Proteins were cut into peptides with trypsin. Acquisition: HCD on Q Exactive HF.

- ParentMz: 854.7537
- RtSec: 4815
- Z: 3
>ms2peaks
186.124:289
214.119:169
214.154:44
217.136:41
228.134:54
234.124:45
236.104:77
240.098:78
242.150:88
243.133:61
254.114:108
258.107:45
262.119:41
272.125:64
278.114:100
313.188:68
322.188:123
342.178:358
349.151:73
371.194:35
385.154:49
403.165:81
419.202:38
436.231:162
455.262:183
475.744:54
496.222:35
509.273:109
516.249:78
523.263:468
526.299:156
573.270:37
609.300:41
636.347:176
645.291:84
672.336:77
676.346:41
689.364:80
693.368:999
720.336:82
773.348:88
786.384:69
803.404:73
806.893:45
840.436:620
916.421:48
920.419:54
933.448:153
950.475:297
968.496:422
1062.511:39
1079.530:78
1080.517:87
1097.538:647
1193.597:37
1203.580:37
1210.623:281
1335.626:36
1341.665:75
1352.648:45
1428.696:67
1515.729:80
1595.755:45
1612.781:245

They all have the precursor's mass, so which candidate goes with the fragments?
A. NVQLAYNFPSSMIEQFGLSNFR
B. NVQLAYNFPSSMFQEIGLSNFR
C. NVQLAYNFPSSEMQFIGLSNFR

Answer: A

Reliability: high
Fragment ions: a2 = 186.124, b2 = 214.119, int(QL-CO) = 214.154, int(VQ) = 228.134, int(NF-CO) = 234.124, int(EQ-H2O) = 240.098, int(QL) = 242.150, int(IE) = 243.133, int(PSS-H2O) = 254.114, int(EQ) = 258.107, int(NF) = 262.119, int(PSS) = 272.125, int(YN) = 278.114, int(QLA) = 313.188, y2 = 322.188, b3 = 342.178, int(AYN) = 349.151, int(IEQ) = 371.194, int(PSSM) = 403.165, y3-NH3 = 419.202, y3 = 436.231, b4 = 455.262, y8-H2O(2+) = 475.744, int(AYNF) = 496.222, b5-NH3 = 509.273, int(PSSMI) = 516.249, y4 = 523.263, b5 = 526.299, y5 = 636.347, int(PSSMIE) = 645.291, b6-NH3 = 672.336, y6-NH3 = 676.346, b6 = 689.364, y6 = 693.368, b7-NH3 = 786.384, b7 = 803.404, y14(2+) = 806.893, y7 = 840.436, b8-NH3 = 933.448, b8 = 950.475, y8 = 968.496, y9-H2O = 1079.530, y9-NH3 = 1080.517, y9 = 1097.538, y10-NH3 = 1193.597, b11-H2O = 1203.580, y10 = 1210.623, y11 = 1341.665, y12 = 1428.696, y13 = 1515.729, y14-NH3 = 1595.755, y14 = 1612.781